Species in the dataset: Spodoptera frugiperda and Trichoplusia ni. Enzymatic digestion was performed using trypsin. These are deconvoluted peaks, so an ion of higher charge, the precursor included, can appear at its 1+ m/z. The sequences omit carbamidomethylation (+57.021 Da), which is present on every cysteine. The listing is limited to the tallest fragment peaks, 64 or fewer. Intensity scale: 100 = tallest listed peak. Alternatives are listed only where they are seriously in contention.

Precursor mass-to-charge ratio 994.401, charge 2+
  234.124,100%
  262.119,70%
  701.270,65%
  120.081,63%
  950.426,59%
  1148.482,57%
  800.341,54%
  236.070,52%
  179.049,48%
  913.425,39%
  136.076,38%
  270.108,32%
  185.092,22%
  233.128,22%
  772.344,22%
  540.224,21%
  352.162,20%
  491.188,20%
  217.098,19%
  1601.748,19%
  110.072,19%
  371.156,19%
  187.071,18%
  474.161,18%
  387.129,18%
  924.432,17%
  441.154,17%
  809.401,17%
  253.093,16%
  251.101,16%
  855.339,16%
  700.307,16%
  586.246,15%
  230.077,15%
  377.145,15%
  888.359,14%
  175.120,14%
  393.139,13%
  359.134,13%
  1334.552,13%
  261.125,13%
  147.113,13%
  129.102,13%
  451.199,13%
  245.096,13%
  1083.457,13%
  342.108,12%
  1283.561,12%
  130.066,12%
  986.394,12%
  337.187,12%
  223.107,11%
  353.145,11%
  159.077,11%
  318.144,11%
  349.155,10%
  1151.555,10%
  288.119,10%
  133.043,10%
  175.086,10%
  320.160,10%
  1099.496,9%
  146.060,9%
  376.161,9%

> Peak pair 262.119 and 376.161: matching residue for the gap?
The spacing comes out at 114.042. That corresponds to asparagine (N), residue mass 114.043.

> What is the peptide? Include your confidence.
NFNDYGEPYGMHDVIGC
Posterior probability: 99%

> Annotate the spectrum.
{"y1": 179.049, "y2": 236.070, "y3": 349.155, "y6": 700.307, "y10": 1148.482, "y12": 1334.552, "b2": 262.119, "b3": 376.161, "b4": 491.188, "y15-NH3 2+": 855.339, "b3-NH3": 359.134, "b4-NH3": 474.161, "a2": 234.124, "internal GE-CO": 159.077, "internal GE": 187.071, "internal ND": 230.077, "internal PY-CO": 233.128, "internal HD": 253.093, "internal PY": 261.125, "internal PYG": 318.144, "internal HDV": 352.162, "internal FND": 377.145, "internal NDY": 393.139, "internal GMHD": 441.154, "internal PYGMH": 586.246, "internal PYGMHD": 701.270, "H immonium": 110.072, "F immonium": 120.081, "C(cam) immonium": 133.043, "Y immonium": 136.076}

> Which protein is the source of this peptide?
ATP-dependent RNA helicase (SFRICE_006635, A0A2H1W1Y1, Spodoptera frugiperda), residues 175 to 191 (shared; other genes: 1).

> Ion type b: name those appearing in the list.
b2, b3 and b4.

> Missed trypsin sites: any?
No.

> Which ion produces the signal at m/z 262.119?
Peak at m/z 262.119, assigned b2: the first 2 residues (NF), charge 1+.